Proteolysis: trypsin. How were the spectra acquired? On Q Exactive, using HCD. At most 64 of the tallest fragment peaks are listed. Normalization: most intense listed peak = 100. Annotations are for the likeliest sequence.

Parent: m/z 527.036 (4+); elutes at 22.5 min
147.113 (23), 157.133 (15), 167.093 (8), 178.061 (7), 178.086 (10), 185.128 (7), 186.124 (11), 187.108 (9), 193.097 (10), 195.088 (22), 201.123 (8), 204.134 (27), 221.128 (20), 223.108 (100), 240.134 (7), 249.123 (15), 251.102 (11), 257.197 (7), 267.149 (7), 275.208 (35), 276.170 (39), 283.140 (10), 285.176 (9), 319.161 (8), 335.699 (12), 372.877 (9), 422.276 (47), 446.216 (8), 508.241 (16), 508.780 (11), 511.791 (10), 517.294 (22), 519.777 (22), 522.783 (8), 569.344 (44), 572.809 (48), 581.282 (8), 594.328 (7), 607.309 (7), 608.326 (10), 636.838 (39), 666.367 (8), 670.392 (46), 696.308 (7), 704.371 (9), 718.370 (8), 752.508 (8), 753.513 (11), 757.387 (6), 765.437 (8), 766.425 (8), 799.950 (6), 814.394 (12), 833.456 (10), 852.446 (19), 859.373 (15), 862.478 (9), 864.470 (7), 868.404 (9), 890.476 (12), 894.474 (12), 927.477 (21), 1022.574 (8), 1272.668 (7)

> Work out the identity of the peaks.
147.113 y1+, 275.208 y2+, 422.276 y3+, 569.344 y4+, 285.176 y4++, 670.392 y5+, 335.699 y5++, 833.456 y6+, 890.476 y7+, 251.102 b2+, 508.241 b4+, 607.309 b5+, 862.478 b7+, 508.780 b9++, 572.809 b10++, 608.326 b11++, 1272.668 b12+, 636.838 b12++, 718.370 b13++, 257.197 y2-H2O+, 223.108 a2+, 522.783 prec-NH3++++, 221.128 int. TF-CO, 249.123 int. TF, 276.170 int. FK, 283.140 int. PGQ

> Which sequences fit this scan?
SYKEVVRPGQAGYTFFKK, confident

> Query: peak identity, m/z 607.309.
At m/z 607.309: b5+, corresponding to the first 5 residues (SYKEV), charge 1+.

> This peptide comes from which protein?
Chorismate synthase (aroC, A3DDD8, Acetivibrio thermocellus), residues 115 to 132.

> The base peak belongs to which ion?
The peak at m/z 223.108 belongs to a2+, i.e. the first 2 residues (SY), charge 1+, minus CO.